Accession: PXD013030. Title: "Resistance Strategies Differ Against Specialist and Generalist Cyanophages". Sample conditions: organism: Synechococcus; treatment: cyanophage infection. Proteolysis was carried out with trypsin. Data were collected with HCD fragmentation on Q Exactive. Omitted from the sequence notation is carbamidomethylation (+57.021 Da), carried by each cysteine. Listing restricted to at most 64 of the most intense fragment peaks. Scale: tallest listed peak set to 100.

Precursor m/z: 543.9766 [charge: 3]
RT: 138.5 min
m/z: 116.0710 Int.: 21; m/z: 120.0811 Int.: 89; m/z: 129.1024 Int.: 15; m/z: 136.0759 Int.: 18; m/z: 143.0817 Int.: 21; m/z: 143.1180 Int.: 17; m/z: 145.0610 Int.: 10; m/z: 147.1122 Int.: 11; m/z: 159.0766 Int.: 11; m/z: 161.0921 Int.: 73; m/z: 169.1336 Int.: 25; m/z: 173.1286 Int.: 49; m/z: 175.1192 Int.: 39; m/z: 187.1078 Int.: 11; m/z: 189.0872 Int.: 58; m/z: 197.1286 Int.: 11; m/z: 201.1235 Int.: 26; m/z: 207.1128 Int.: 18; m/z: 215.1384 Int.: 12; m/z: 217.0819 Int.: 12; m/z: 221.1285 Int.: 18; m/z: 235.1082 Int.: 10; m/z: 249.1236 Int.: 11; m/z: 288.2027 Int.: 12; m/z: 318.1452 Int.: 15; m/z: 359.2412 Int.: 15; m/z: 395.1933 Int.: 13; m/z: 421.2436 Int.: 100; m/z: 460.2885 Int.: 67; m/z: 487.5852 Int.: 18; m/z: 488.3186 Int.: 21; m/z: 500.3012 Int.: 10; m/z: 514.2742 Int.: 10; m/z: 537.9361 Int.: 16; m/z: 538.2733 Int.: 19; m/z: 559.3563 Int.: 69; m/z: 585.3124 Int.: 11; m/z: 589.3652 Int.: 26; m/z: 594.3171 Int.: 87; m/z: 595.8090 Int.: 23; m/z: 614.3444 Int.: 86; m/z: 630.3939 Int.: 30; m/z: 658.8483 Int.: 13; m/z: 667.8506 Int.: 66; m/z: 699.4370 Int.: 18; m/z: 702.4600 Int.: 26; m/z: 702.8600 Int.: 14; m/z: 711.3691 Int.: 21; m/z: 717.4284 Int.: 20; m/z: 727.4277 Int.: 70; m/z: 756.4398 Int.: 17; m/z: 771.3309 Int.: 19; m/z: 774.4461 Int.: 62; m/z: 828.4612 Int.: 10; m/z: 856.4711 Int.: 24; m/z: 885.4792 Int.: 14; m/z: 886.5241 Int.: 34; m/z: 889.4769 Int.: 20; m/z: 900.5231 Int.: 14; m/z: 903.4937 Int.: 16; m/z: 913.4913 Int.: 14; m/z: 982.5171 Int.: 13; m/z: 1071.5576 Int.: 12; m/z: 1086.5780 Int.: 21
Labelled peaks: 175.1192 = y1 +R; 288.2027 = y2 +I; 359.2412 = y3 +A; 460.2885 = y4 +T; 559.3563 = y5 +V; 630.3939 = y6 +A; 717.4284 = y7 +S; 774.4461 = y8 +G; 903.4937 = y9 +E; 500.3012 = b4; 614.3444 = b6 +GG; 727.4277 = b7 +L; 856.4711 = b8 +E; 913.4913 = b9 +G; 1071.5576 = b11 +SA; 756.4398 = y8-H2O; 885.4792 = y9-H2O; 120.0811 = b2-NH3 2+; 982.5171 = b10-H2O; 699.4370 = a7
Call: RVLMGGLEGSAVTAIR
Assignment confidence: near certain
Modifications: none; Elemental formula: C69H124N22O21S; Bond coverage: 11 of 15; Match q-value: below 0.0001; Neutral mass: 1628.908 Da; Order not shown by the fragments: R1-M4